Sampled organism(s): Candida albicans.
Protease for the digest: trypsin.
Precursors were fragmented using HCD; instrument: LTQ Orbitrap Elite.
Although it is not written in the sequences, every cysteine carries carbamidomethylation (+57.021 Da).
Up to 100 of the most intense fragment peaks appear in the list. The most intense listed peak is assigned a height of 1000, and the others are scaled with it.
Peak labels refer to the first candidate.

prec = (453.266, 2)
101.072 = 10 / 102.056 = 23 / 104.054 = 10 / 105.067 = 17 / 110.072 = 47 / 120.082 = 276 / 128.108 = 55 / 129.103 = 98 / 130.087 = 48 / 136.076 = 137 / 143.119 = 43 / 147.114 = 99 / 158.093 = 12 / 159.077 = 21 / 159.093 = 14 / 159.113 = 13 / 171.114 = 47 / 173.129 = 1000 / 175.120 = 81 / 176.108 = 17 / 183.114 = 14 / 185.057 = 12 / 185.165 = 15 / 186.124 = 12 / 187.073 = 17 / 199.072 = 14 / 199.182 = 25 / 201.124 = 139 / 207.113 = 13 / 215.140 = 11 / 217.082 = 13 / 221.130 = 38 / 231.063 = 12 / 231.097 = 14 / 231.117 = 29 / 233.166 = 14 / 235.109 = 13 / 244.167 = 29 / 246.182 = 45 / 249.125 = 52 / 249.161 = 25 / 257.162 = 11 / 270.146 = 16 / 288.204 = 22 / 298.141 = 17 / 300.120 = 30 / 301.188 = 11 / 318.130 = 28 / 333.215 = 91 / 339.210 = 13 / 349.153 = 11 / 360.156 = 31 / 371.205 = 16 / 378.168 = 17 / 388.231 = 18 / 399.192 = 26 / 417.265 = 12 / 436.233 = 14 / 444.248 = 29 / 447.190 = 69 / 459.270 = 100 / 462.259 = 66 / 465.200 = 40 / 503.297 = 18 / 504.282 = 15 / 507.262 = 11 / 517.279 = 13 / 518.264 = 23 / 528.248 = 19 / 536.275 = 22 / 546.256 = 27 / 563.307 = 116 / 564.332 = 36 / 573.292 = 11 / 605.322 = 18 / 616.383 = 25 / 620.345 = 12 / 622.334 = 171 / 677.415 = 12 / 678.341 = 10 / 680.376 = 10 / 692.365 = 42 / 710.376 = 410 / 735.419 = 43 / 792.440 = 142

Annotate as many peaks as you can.
175.12  y1 +R
388.23  y3 +NV
459.27  y4 +A
622.33  y5 +Y
735.42  y6 +L
792.44  y7 +G
171.11  b2 +LG
158.09  y1-NH3
257.16  y2-NH3
371.21  y3-NH3
143.12  a2
136.08  Y immonium

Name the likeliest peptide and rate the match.
  LGLYANVR (prob. 99%)

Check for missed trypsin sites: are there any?
No site was missed.